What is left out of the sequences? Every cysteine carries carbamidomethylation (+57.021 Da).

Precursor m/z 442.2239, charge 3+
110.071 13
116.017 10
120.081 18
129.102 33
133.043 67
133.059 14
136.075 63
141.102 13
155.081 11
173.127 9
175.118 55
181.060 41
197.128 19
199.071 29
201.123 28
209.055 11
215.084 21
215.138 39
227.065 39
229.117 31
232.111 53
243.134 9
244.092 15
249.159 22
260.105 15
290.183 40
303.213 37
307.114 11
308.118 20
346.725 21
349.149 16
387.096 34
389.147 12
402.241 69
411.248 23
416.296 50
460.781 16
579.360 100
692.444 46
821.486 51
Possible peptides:
1. EDCVEIYIKR, probability 0.99
PTMs: only the fixed ones | Chemical formula: C57H93N15O19S | Mass error: +0.4 ppm | Intensity explained: 73% | Cleavages seen: 7 of 9 | Measured neutral mass: 1323.650 Da | Order not fixed by the main ion series: E1-C3
Fragment assignments:
133.04  C(cam) immonium
136.08  Y immonium
175.12  y1
201.12  int VE-CO
215.14  int EI-CO
227.07  b2-H2O
229.12  int VE
232.11  int CV-CO
243.13  int EI
260.11  int CV
290.18  y4++
303.21  y2
346.73  y5++
387.10  b3-H2O
389.15  int CVE
402.24  y6-H2O++
411.25  y6++
416.30  y3
460.78  y7++
579.36  y4
692.44  y5
821.49  y6

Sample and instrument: Species of origin: Homo sapiens. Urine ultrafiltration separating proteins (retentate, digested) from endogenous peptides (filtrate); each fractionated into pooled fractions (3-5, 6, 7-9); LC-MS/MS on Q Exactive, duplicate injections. Spectra were acquired by HCD fragmentation.